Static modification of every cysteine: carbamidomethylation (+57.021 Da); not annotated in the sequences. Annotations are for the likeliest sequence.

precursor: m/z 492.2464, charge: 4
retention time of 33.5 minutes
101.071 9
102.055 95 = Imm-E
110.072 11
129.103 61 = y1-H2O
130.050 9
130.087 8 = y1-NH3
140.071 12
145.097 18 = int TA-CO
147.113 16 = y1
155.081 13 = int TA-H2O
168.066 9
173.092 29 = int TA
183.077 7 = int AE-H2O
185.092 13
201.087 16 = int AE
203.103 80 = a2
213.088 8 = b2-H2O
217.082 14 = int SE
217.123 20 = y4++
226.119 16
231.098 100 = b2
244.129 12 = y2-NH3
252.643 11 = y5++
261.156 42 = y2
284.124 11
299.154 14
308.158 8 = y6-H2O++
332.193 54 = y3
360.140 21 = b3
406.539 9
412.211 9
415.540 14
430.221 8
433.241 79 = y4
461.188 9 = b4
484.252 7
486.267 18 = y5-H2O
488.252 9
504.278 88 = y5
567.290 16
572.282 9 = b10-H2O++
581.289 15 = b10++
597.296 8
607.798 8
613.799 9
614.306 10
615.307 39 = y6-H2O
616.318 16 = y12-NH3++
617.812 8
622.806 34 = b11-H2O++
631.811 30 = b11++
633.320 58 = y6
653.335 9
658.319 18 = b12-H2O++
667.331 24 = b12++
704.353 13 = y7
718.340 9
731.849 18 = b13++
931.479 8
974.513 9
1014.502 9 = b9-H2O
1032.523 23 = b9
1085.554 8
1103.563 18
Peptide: TEETKEKVSETAEATANK (99%)
Mods: none
Formula: C80H136N22O35
Precursor error: +1.3 ppm
Intensity explained: 80%
Bonds covered: 12 of 17
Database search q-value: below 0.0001
Stretches of unproven order: T1-E2, K5-S9

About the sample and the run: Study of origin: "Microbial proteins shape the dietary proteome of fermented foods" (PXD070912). Experimental condition: material: tempeh; extract: SDS lysate, S-Trap tryptic peptides. Proteins were subjected to digestion with trypsin. Instrument used: Orbitrap Exploris 480. Fragmentation used: HCD.